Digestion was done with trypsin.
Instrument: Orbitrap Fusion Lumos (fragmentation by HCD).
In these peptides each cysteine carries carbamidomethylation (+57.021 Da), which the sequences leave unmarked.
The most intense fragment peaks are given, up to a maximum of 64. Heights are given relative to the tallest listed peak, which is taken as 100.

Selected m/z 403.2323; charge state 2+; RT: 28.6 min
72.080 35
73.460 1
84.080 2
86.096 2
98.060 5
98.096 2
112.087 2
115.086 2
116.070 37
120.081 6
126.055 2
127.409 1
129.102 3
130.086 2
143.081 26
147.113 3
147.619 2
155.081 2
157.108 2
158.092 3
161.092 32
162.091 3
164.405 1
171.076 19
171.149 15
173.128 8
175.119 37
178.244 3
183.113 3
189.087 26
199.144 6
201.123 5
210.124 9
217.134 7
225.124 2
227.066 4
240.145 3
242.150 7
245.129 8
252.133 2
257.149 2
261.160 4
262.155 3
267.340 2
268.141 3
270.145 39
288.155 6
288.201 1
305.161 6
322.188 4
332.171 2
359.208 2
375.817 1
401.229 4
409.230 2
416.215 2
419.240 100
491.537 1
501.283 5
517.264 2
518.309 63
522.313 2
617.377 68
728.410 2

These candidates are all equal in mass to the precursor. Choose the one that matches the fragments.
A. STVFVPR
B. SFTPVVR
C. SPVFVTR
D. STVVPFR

Which one? D, STVVPFR.

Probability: 99%
Ion assignments:
419.240 → y(3)
617.377 → y(5)
518.309 → y(4)
270.145 → b(3)-H2O
175.119 → y(1)
72.080 → imm. V
161.092 → a(2)
189.087 → b(2)
171.076 → b(2)-H2O
171.149 → internal VV-CO
245.129 → internal PF
173.128 → internal TV-CO
217.134 → internal PF-CO
120.081 → imm. F
199.144 → internal VV
305.161 → y(2)-NH3
288.155 → b(3)
201.123 → internal TV
501.283 → y(4)-NH3
322.188 → y(2)
401.229 → y(3)-H2O
158.092 → y(1)-NH3
183.113 → internal TV-H2O
112.087 → imm. R-NH3
157.108 → y(1)-H2O